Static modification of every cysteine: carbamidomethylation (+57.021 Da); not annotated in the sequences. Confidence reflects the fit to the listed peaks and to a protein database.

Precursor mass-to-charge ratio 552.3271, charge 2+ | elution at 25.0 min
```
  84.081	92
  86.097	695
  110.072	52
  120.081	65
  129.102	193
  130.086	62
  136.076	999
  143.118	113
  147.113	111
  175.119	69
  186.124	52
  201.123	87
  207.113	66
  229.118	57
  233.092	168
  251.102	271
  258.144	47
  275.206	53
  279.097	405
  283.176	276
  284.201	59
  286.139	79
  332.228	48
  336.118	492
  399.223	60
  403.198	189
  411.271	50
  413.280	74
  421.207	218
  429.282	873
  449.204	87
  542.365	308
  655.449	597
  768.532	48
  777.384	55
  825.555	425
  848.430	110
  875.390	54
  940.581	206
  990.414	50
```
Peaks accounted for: y1 +K 147.113, y2 +K 275.206, y3 +G 332.228, y4 +P 429.282, y5 +L 542.365, y6 +I 655.449, y7 +I 768.532, y8 +G 825.555, y8++ 413.280, y9 +D 940.581, b2 +YD 279.097, b3 +G 336.118, b4 +I 449.204, y1-H2O 129.102, y1-NH3 130.086, y4-H2O 411.271, a2 251.102, a4 421.207, internal GK 186.124, internal PGK 283.176, internal DGI 286.139, internal DGII 399.223, K-NH3 immonium 84.081, L/I immonium 86.097, Y immonium 136.076
Match: YDGIILPGKK, near certain, 99%
Modifications: none
Chemical formula: C52H86N12O14
Calculated mass: 1102.6386 Da
Explained intensity: 85%
Bond coverage: 9 of 9
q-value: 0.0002
Order taken from the database: none

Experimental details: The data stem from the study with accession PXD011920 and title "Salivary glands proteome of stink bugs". The sample: material: salivary glands (mature females); extract: soluble protein, trypsin digest. Proteolytic enzyme: trypsin. Data were collected on Q Exactive Plus.